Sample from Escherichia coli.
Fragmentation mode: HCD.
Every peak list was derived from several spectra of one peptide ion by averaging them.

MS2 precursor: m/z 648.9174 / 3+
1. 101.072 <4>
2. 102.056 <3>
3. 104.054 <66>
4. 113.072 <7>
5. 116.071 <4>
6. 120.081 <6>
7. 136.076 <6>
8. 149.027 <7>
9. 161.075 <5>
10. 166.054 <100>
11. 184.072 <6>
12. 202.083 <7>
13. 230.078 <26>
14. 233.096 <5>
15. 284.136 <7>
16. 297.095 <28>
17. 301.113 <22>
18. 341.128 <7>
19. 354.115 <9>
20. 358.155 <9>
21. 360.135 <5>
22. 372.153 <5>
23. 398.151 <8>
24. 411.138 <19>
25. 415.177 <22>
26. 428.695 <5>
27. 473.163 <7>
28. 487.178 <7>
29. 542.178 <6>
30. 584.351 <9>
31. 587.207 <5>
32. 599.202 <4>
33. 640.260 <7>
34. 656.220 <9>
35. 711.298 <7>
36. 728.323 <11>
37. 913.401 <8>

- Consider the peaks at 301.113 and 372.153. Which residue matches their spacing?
  The two peaks differ by 71.040; this matches alanine (A), residue mass 71.037.

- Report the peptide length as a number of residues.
  Its length is 22 residues.

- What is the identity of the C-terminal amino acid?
  Methionine (M).

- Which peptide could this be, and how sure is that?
  NDAADLGAAGGMGGMGGMGGMM[Oxidation] (strong)

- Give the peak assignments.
  y1-CH4SO (102.056), imm(M) (104.054), y1 (166.054), a2 (202.083), b2 (230.078), y2-CH4SO (233.096), y2 (297.095), b3 (301.113), y3 (354.115), b4 (372.153), y4 (411.138), b5 (487.178), y5 (542.178), y6 (599.202), b7-NH3 (640.260), y7 (656.220), b8-NH3 (711.298), b8 (728.323), b11 (913.401)